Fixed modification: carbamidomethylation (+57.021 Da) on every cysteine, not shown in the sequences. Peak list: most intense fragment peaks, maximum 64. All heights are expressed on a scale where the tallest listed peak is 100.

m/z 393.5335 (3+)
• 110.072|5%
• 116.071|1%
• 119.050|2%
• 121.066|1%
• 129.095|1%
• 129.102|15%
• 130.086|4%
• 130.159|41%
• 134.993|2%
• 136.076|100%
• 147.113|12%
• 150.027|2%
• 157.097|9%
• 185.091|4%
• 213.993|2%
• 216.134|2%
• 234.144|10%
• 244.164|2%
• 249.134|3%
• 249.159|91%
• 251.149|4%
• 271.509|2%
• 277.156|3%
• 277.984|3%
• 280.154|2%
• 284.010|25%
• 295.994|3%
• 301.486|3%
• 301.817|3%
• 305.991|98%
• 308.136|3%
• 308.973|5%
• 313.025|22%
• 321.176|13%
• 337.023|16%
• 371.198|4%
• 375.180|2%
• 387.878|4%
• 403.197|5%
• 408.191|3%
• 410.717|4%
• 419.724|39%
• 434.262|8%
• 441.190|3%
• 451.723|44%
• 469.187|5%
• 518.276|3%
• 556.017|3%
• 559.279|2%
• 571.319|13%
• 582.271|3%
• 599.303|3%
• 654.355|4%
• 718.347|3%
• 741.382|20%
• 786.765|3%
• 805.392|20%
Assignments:
  147.113 y1
  234.144 y2
  321.176 y3
  434.262 y4
  571.319 y5
  718.347 y6
  805.392 y7
  403.197 y7^2
  451.723 y8^2
  301.486 y8^3
  277.156 b2
  129.102 y1-H2O
  130.086 y1-NH3
  216.134 y2-H2O
  654.355 y6-CH4SO
  371.198 y7-CH4SO^2
  419.724 y8-CH4SO^2
  249.159 a2
  157.097 PS-CO internal
  185.091 PS internal
  251.149 HL internal
  469.187 PSM(ox)H internal
  582.271 PSM(ox)HL internal
  110.072 imm H
  136.076 imm Y
  301.817 y8^3 iso1
Peptide call: YIPSM(ox)HLSSK 99%
Modifications: oxidation on M5
Elemental formula: C52H83N13O16S
Intensity explained: 60%
Cleavages seen: 8 of 9
Organism: Homo sapiens
Observed mass: 1177.579 Da
Stretches of unproven order: Y1-I2

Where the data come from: The sample was taken from Homo sapiens. Digestion: trypsin. The experiment used HCD for fragmentation.